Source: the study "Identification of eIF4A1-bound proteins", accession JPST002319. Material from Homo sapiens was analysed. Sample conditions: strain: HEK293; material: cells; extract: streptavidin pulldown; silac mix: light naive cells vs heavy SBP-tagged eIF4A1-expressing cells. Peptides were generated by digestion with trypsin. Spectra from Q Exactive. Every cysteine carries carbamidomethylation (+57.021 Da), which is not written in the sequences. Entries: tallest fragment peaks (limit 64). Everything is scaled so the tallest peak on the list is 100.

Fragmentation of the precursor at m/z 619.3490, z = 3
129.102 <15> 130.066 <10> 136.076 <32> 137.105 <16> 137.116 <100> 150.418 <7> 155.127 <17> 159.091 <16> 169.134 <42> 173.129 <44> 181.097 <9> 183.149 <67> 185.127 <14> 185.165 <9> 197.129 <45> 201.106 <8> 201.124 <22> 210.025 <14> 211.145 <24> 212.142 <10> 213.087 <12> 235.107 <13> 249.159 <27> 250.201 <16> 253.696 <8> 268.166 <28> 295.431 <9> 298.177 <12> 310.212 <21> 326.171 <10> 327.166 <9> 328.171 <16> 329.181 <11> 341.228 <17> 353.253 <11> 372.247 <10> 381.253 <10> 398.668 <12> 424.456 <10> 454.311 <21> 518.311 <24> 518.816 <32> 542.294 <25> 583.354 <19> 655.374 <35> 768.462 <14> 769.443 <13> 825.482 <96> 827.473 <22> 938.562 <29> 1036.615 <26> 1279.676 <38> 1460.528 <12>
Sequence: MPVIK[Label:13C(6)15N(2)]PDIANWELSVK[Label:13C(6)15N(2)]
How sure: fairly high
Other contenders: none found
Modified residues: a heavy SILAC label on K5 and a heavy SILAC label on K16
Chemical formula: C73[13C]12H138N16[15N]4O23S
Bond coverage: 6 of 15
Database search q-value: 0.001
Species: Homo sapiens
Observed mass: 1855.025 Da
Order taken from the database: M1-V3, I4-K5, P6-W11, S14-V15
Annotation:
- 155.13: y1
- 341.23: y3
- 454.31: y4
- 583.35: y5
- 1279.68: y11
- 328.17: b3
- 137.12: y1-18
- 201.11: a2
- 159.09: W immonium